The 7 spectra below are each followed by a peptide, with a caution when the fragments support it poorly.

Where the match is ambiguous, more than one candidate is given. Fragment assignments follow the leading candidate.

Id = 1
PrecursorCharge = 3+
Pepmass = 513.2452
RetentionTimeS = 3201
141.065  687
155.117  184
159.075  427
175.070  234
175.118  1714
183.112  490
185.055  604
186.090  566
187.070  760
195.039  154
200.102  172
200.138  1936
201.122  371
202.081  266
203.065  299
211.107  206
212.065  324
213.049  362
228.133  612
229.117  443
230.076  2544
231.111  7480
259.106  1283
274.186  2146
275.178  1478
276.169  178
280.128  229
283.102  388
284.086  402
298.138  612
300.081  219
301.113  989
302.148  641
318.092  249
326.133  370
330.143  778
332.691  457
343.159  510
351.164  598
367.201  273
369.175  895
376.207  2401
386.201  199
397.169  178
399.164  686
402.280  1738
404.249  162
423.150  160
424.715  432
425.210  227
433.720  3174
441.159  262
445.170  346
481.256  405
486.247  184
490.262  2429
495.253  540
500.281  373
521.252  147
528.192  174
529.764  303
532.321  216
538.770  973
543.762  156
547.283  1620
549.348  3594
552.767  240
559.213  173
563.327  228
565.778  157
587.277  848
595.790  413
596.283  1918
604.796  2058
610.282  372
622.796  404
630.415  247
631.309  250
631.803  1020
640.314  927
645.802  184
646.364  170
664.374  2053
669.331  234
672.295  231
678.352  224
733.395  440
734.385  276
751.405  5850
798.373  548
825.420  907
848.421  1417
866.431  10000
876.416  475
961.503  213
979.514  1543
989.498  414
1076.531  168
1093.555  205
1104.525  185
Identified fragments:
175.118  y1
274.186  y2
402.280  y3
549.348  y4
275.178  y4^2+
664.374  y5
332.691  y5^2+
751.405  y6
376.207  y6^2+
866.431  y7
433.720  y7^2+
979.514  y8
490.262  y8^2+
1093.555  y9
547.283  y9^2+
604.796  y10^2+
640.314  y11^2+
259.106  b2
330.143  b3
445.170  b4
559.213  b5
672.295  b6
532.321  y4-NH3
646.364  y5-H2O
733.395  y6-H2O
734.385  y6-NH3
367.201  y6-H2O^2+
848.421  y7-H2O
424.715  y7-H2O^2+
425.210  y7-NH3^2+
961.503  y8-H2O
481.256  y8-H2O^2+
1076.531  y9-NH3
538.770  y9-NH3^2+
595.790  y10-H2O^2+
596.283  y10-NH3^2+
631.309  y11-H2O^2+
631.803  y11-NH3^2+
231.111  a2
302.148  a3
159.075  int. AD-CO
175.070  int. DS-CO
185.055  int. DS-H2O
187.070  int. AD
200.138  int. NL-CO
201.122  int. LD-CO
202.081  int. DN-CO
203.065  int. DS
228.133  int. NL
229.117  int. LD
230.076  int. DN
276.169  int. FK
300.081  int. DSD-H2O
301.113  int. ADN
318.092  int. DSD
343.159  int. DNL
Match: [Glu->pyro-Glu]-EFADNLDSDFKVR, likely, 75%
Neutral mass: 1536.714 Da

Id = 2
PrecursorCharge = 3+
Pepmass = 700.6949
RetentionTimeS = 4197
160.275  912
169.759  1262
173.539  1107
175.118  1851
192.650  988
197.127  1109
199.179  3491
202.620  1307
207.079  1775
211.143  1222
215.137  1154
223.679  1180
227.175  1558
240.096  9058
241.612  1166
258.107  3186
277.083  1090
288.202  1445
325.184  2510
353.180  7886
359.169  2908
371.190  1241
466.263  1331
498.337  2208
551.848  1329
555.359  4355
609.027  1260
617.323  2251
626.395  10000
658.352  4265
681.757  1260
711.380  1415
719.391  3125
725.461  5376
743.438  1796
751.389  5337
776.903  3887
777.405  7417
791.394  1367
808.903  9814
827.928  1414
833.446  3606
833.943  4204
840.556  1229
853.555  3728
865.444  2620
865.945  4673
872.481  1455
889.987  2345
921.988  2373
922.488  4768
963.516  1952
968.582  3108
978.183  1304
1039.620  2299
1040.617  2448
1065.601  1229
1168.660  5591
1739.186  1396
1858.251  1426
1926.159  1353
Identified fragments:
175.118  y1
288.202  y2
498.337  y4
555.359  y5
626.395  y6
725.461  y7
853.555  y8
968.582  y9
1039.620  y10
1168.660  y11
658.352  y12^2+
751.389  y13^2+
808.903  y14^2+
865.444  y15^2+
921.988  y16^2+
258.107  b2
371.190  b3
719.391  y13-CH4SO^2+
776.903  y14-CH4SO^2+
833.446  y15-CH4SO^2+
889.987  y16-CH4SO^2+
240.096  b2-H2O
353.180  b3-H2O
466.263  b4-H2O
199.179  int. LI-CO
211.143  int. PL
227.175  int. LI
277.083  int. M[Oxidation]E
325.184  int. VAGP
833.943  y15-CH4SO^2+ 13C
865.945  y15^2+ 13C
922.488  y16^2+ 13C
1040.617  y10 13C
Match: Q[Deamidated]QLIDWM[Oxidation]EADKVAGPLLR, likely, 75% / QQ[Deamidated]LIDWM[Oxidation]EADKVAGPLLR, long shot, 10%
Neutral mass: 2099.063 Da

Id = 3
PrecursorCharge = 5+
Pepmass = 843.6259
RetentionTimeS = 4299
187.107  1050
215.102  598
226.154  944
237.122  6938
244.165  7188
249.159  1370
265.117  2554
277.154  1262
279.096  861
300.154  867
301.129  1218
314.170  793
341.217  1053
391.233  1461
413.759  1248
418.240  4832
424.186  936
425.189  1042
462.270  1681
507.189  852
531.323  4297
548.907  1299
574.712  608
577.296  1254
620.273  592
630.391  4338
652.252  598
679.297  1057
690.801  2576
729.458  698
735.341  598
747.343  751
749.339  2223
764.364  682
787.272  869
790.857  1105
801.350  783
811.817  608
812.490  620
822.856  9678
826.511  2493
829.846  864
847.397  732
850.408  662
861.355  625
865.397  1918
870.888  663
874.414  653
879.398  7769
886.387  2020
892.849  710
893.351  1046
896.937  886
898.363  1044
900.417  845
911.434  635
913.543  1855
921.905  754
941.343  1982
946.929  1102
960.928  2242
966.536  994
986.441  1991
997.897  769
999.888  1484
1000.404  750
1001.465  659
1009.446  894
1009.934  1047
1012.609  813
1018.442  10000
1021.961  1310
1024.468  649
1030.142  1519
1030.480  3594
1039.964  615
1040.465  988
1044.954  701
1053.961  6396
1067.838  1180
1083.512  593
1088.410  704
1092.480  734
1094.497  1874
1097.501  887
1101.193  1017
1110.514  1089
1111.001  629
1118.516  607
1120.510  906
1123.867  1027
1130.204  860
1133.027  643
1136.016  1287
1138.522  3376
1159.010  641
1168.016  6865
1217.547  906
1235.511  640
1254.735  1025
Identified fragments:
418.240  y4
531.323  y5
630.391  y6
729.458  y7
826.511  y8
413.759  y8^2+
913.543  y9
1012.609  y10
1254.735  y12
999.888  y29^3+
301.129  b2
652.252  b5
941.343  b8
1088.410  b9
1040.465  b19^2+
1030.142  b28^3+
1067.838  b29^3+
966.536  y18-H2O^2+
1030.480  b28^3+ 13C
Match: YHM[Oxidation]GFSSDFQTDGGLVHLALAFNPSHLEIVSPVVIGSVR picked at isotope +1, very likely, 90%
Calculated mass: 4212.1102 Da | Neutral mass: 4213.093 Da (M+1 peak)

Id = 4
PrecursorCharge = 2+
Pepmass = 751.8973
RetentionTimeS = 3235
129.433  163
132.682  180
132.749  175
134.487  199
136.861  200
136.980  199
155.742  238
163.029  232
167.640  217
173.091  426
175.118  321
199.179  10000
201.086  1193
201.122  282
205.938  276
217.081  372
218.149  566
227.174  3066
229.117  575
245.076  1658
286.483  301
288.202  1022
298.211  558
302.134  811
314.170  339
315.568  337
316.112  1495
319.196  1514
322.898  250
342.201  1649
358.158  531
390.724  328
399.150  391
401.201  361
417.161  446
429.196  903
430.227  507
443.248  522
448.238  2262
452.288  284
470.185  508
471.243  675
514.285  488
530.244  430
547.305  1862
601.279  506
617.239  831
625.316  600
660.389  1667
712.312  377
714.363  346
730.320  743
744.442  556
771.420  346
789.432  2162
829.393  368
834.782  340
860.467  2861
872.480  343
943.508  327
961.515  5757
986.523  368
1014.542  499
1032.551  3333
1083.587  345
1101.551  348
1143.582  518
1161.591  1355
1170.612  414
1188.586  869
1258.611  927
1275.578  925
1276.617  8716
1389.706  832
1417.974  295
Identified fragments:
218.149  y2
319.196  y3
448.238  y4
547.305  y5
660.389  y6
789.432  y7
860.467  y8
961.515  y9
1032.551  y10
1161.591  y11
1276.617  y12
1389.706  y13
227.174  b2
342.201  b3
471.243  b4
714.363  b7
201.122  y2-NH3
430.227  y4-H2O
771.420  y7-H2O
943.508  y9-H2O
1014.542  y10-H2O
1143.582  y11-H2O
1258.611  y12-H2O
625.316  b6-H2O
199.179  a2
443.248  a4
173.091  int. AT
201.086  int. Q[Deamidated]A
217.081  int. DQ[Deamidated]-CO
229.117  int. ID
245.076  int. DQ[Deamidated]
302.134  int. Q[Deamidated]AT
314.170  int. AEI
316.112  int. DQ[Deamidated]A
358.158  int. IDQ[Deamidated]
401.201  int. VETA
417.161  int. DQ[Deamidated]AT
429.196  int. IDQ[Deamidated]A
Match: LIDQ[Deamidated]ATAEIVETAK, near certain, 99%
Calculated mass: 1501.7876 Da | Neutral mass: 1501.780 Da

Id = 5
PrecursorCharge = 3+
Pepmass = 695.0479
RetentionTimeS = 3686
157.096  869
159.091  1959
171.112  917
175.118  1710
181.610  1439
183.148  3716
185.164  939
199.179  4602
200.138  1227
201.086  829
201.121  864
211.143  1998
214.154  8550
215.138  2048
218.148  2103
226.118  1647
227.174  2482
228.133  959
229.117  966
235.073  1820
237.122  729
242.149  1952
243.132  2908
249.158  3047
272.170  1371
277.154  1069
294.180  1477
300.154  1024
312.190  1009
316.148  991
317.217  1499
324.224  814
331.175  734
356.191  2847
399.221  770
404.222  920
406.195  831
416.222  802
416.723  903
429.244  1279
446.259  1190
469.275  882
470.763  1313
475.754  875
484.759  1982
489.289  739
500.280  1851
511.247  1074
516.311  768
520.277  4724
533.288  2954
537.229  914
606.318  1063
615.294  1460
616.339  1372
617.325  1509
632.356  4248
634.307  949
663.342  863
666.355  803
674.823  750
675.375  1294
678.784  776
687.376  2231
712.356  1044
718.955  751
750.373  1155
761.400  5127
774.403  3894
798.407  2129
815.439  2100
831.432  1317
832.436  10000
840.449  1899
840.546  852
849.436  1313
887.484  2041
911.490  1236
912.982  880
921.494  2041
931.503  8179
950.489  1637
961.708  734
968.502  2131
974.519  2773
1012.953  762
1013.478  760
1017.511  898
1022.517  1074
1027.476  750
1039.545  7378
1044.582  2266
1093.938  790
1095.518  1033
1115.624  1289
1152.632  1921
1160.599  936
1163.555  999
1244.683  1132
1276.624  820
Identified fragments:
218.148  y2
317.217  y3
446.259  y4
533.288  y5
632.356  y6
761.400  y7
832.436  y8
416.723  y8^2+
931.503  y9
1044.582  y10
1115.624  y11
921.494  y17^2+
242.149  b2
356.191  b3
469.275  b4
712.356  b6
840.449  b7
968.502  b8
484.759  b8^2+
1039.545  b9
520.277  b9^2+
1152.632  b10
200.138  y2-H2O
201.121  y2-NH3
912.982  y17-NH3^2+
475.754  b8-H2O^2+
1022.517  b9-NH3
214.154  a2
171.112  int. VA
201.086  int. AE
228.133  int. LN
229.117  int. EV
300.154  int. VAE
316.148  int. EVS
399.221  int. VAEV
Match: [Carbamidomethyl]-ALNLQDKQAIVAEVSEVAK, likely, 65%
Neutral mass: 2082.122 Da

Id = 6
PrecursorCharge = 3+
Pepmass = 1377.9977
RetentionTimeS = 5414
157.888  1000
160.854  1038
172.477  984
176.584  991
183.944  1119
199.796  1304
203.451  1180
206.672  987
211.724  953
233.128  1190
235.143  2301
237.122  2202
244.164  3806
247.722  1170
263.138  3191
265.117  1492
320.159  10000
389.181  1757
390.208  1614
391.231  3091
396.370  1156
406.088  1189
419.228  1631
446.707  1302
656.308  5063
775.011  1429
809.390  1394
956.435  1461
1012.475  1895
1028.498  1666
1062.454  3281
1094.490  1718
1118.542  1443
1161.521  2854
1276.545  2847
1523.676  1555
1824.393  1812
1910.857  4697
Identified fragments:
390.208  y4
656.308  y6
1062.454  y10
1161.521  y11
1276.545  y12
1910.857  y17
1012.475  y18^2+
263.138  b2
320.159  b3
419.228  b4
235.143  a2
391.231  a4
389.181  int. PYQ
Match: VYGVPGWGSTISELM[Oxidation]LTLADIPYQFVDVSGFDHEGASR picked at isotope +2, toss-up, 45% / VYGVP[Oxidation]GWGSTISELMLTLADIPYQFVDVSGFDHEGASR picked at isotope +2, long shot, 35% / VYGVPGW[Oxidation]GSTISELMLTLADIPYQFVDVSGFDHEGASR picked at isotope +2, long shot, 10%
Too few site-determining ions to place the modification firmly.
Neutral mass: 4130.971 Da (M+2 peak)

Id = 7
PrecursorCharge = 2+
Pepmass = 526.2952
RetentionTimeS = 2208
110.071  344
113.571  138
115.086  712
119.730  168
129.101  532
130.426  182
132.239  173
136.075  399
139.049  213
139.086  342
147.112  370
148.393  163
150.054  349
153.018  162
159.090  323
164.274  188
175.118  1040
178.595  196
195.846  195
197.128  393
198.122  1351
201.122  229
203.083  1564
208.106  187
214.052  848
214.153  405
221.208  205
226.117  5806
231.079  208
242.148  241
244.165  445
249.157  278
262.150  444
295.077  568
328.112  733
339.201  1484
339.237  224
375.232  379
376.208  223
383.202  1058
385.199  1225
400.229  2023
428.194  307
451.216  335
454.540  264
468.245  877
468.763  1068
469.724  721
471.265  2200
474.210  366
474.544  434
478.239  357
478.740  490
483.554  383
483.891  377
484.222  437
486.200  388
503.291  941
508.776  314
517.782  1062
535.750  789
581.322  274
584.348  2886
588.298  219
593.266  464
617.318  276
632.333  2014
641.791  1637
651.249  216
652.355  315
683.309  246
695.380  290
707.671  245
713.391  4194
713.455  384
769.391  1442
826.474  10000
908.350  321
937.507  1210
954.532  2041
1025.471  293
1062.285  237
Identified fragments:
175.118  y1
400.229  y3
471.265  y4
584.348  y5
713.391  y6
826.474  y7
954.532  y8
226.117  b2
339.201  b3
468.245  b4
581.322  b5
383.202  y3-NH3
695.380  y6-H2O
937.507  y8-NH3
468.763  y8-H2O^2+
208.106  b2-H2O
451.216  b4-NH3
198.122  a2
517.782  prec-NH3^2+
214.153  int. QL-CO
242.148  int. QL
Match: PQLELAPQR, near certain, 99%
Calculated mass: 1050.5822 Da | Neutral mass: 1050.576 Da

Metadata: Proteins were cut into peptides with trypsin. Fragmentation was carried out by HCD, with Orbitrap Fusion Lumos as the instrument.